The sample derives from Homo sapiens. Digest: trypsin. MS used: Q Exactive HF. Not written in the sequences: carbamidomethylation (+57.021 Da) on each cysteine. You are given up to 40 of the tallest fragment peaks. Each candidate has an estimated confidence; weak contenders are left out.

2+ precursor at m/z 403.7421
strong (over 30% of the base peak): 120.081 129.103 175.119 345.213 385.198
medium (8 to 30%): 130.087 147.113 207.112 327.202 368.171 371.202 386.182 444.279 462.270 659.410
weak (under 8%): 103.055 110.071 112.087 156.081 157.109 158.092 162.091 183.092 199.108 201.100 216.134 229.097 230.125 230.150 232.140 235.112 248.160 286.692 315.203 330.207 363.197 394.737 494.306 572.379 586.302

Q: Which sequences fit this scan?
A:
1. FSKVPTK, probability 0.99

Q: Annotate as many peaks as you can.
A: 147.113: y1, 248.160: y2, 345.213: y3, 444.279: y4, 572.379: y5, 286.692: y5^2, 659.410: y6, 330.207: y6^2, 462.270: b4, 129.103: y1-H2O, 130.087: y1-NH3, 230.150: y2-H2O, 327.202: y3-H2O, 207.112: a2, 394.737: parent-H2O^2, 199.108: int PT, 216.134: int SK, 315.203: int SKV, 120.081: imm. F

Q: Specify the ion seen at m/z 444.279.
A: Peak at m/z 444.279, assigned y4: the last 4 residues (VPTK), charge 1+.

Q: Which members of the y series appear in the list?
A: y1, y2, y3, y4, y5 and y6.